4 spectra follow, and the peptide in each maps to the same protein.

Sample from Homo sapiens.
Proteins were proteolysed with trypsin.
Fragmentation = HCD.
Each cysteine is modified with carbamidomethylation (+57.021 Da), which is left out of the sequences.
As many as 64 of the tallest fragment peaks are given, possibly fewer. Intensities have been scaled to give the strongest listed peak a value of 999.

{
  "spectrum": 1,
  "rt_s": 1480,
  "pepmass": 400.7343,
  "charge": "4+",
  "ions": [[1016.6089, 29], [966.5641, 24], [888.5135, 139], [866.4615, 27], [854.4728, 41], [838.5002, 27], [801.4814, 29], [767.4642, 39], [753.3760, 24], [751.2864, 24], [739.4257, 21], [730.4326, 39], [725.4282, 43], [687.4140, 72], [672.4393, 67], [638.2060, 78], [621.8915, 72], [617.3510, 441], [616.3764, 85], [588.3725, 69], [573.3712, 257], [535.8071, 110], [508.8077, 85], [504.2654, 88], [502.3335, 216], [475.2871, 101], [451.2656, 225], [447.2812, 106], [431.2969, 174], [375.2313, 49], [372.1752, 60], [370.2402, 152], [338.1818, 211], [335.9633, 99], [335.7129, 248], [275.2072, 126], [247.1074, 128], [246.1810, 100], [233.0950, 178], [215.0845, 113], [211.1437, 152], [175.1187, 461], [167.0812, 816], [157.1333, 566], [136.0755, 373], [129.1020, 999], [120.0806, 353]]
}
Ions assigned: 275.21 (y(2)); 431.30 (y(4)); 502.33 (y(5)); 573.37 (y(6)); 672.44 (y(7)); 801.48 (y(8)); 888.51 (y(9)); 1016.61 (y(10)); 508.81 (y(10)++); 621.89 (y(12)++); 447.28 (y(13)+++); 335.71 (y(13)++++); 129.10 (y(1)-H2O); 233.10 (a(2)); 335.96 (y(13)++++ iso1)
Best candidate: EMPLLKSEVAAGVKK (very high, 99%)

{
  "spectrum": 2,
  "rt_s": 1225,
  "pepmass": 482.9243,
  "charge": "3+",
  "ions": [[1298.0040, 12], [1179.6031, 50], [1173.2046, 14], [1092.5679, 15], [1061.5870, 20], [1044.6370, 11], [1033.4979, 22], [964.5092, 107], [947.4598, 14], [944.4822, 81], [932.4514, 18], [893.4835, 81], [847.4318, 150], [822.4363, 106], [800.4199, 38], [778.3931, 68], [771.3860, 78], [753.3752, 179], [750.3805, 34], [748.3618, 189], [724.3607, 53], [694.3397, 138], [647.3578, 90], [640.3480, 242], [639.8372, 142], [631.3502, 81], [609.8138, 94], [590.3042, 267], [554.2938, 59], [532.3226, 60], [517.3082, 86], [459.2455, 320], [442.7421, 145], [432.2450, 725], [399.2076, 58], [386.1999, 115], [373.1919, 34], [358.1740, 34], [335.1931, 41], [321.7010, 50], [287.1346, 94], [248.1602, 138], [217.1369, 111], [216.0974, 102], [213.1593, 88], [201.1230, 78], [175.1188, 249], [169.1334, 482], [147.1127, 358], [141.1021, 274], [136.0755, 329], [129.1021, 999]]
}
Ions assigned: 147.11 (y(1)); 248.16 (y(2)); 335.19 (y(3)); 432.25 (y(4)); 694.34 (y(6)); 822.44 (y(7)); 964.51 (y(9)); 1092.57 (y(10)); 1179.60 (y(11)); 590.30 (y(11)++); 639.84 (y(12)++); 459.25 (y(13)+++); 554.29 (b(6)); 129.10 (y(1)-H2O); 141.10 (a(2)); 287.13 (internal SQA); 358.17 (internal SQAA); 386.20 (internal VSQA)
Best candidate: APVSQAAKFDPSTK (very high, 99%)

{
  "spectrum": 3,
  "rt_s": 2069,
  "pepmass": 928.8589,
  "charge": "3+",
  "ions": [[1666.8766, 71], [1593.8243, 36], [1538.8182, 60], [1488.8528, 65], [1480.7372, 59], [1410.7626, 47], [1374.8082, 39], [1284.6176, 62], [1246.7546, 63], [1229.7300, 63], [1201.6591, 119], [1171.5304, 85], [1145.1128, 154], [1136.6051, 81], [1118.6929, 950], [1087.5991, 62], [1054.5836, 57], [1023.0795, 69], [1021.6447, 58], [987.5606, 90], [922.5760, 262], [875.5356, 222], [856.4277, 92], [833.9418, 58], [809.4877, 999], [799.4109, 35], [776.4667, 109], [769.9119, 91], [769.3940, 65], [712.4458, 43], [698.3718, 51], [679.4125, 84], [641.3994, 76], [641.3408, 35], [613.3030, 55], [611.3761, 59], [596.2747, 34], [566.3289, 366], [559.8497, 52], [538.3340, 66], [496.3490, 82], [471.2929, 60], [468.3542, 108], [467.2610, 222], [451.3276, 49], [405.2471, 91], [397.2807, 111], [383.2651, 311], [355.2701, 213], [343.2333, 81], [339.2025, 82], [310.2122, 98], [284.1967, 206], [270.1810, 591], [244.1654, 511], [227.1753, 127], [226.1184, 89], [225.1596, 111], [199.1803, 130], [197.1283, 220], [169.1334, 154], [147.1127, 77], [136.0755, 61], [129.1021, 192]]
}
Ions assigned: 147.11 (y(1)); 244.17 (y(2)); 343.23 (y(3)); 471.29 (y(4)); 641.40 (y(6)); 809.49 (y(8)); 405.25 (y(8)++); 922.58 (y(9)); 1021.64 (y(10)); 1118.69 (y(11)); 559.85 (y(11)++); 1246.75 (y(12)); 1374.81 (y(13)); 1488.85 (y(14)); 987.56 (y(19)++); 1023.08 (y(20)++); 1087.60 (y(21)++); 1145.11 (y(22)++); 1201.66 (y(23)++); 270.18 (b(3)); 383.27 (b(4)); 496.35 (b(5)); 611.38 (b(6)); 1054.58 (b(11)); 1410.76 (b(14)); 1538.82 (b(15)); 769.91 (b(15)++); 1666.88 (b(16)); 833.94 (b(16)++); 1229.73 (y(12)-NH3); 1136.61 (y(22)-NH3++); 129.10 (a(2)); 355.27 (a(4)); 468.35 (a(5)); 169.13 (internal PV-CO); 197.13 (internal PV); 199.18 (internal IL-CO); 226.12 (internal QP); 227.18 (internal IL); 284.20 (internal GIL); 310.21 (internal PVL); 339.20 (internal LPAG); 397.28 (internal GILL); 467.26 (internal PAGLQ); 566.33 (internal PAGLQV)
Best candidate: VGILLDEASGVNKNQQPVLPAGLQVPK (very high, 99%)

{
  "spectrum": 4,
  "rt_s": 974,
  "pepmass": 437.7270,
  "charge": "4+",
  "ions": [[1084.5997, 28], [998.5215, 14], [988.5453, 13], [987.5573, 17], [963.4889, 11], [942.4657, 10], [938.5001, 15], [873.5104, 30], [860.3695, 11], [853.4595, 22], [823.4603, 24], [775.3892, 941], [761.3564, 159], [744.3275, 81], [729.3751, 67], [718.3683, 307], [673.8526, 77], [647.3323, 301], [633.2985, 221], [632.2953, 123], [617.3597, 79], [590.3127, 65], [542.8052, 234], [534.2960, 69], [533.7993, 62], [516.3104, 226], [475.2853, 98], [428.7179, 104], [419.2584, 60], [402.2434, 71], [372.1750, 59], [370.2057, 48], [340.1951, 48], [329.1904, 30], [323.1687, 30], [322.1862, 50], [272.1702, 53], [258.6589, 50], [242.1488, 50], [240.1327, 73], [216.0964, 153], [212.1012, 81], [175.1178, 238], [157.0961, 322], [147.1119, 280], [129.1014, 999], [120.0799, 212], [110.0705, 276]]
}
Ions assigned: 147.11 (y(1)); 419.26 (y(4)); 516.31 (y(5)); 258.66 (y(5)++); 617.36 (y(6)); 873.51 (y(8)); 987.56 (y(9)); 1084.60 (y(10)); 542.81 (y(10)++); 673.85 (y(12)++); 129.10 (y(1)-H2O); 533.80 (y(10)-H2O++); 534.30 (y(10)-NH3++); 729.38 (y(13)-NH3++); 340.20 (internal PNK); 370.21 (internal PSGK); 120.08 (imm F)
Best candidate: VSSQFDPNKQTPSGKK (very high, 99%)

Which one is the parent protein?
Exosome complex component 10 (EXOSC10, Q01780).

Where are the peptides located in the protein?
VGILLDEASGVNKNQQPVLPAGLQVPK (124-150), EMPLLKSEVAAGVKK (578-592), APVSQAAKFDPSTK (703-716), VSSQFDPNKQTPSGKK (836-851).

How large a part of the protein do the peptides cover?
The sequence coverage is 72 of 885 residues, equal to 8%.